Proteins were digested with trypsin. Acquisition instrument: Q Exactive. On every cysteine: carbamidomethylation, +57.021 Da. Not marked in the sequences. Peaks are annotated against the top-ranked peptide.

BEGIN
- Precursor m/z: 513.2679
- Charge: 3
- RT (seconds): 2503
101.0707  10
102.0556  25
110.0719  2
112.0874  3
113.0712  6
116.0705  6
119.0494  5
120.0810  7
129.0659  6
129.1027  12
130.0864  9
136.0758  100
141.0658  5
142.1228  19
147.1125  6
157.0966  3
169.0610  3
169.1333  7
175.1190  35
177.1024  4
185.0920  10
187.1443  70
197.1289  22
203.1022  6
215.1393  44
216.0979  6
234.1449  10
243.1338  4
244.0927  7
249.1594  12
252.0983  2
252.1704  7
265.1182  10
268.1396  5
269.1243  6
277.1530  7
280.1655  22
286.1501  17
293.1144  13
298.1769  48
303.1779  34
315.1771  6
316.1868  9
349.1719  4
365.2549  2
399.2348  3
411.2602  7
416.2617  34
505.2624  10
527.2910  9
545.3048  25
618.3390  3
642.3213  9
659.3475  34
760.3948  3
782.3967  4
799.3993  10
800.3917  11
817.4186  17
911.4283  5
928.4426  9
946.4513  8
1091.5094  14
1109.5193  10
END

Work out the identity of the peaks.
175.1190 -> y1+ +R | 303.1779 -> y2+ +Q | 416.2617 -> y3+ +I | 545.3048 -> y4+ +E | 659.3475 -> y5+ +N | 760.3948 -> y6+ +T | 817.4186 -> y7+ +G | 946.4513 -> y8+ +E | 1109.5193 -> y9+ +Y | 215.1393 -> b2+ +IT | 316.1868 -> b3+ +T | 286.1501 -> y2-NH3+ | 399.2348 -> y3-NH3+ | 527.2910 -> y4-H2O+ | 642.3213 -> y5-NH3+ | 799.3993 -> y7-H2O+ | 800.3917 -> y7-NH3+ | 928.4426 -> y8-H2O+ | 1091.5094 -> y9-H2O+ | 197.1289 -> b2-H2O+ | 298.1769 -> b3-H2O+ | 411.2602 -> b4-H2O+ | 187.1443 -> a2+ | 185.0920 -> internal TT-H2O | 203.1022 -> internal TT | 216.0979 -> internal TN | 243.1338 -> internal EI | 244.0927 -> internal NE | 249.1594 -> internal IY-CO | 265.1182 -> internal YE-CO | 277.1530 -> internal IY | 293.1144 -> internal YE | 101.0707 -> Imm-Q | 102.0556 -> Imm-E | 112.0874 -> Imm-R-NH3 | 136.0758 -> Imm-Y

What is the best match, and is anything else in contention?
ITTIYEGTNEIQR
Confidence: 99%

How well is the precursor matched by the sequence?
Taking 513.2667 as the calculated m/z, the error equals +2.3 ppm.

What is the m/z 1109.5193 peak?
Ion: y9+. m/z: 1109.5193. Corresponds to the last 9 residues (YEGTNEIQR), charge 1+.

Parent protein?
Cyclohex-1-ene-1-carbonyl-CoA dehydrogenase (FUT82_13575, A0A0B7GZ80, Treponema phagedenis), residues 358 to 370; the same sequence is also encoded elsewhere (other genes: 1).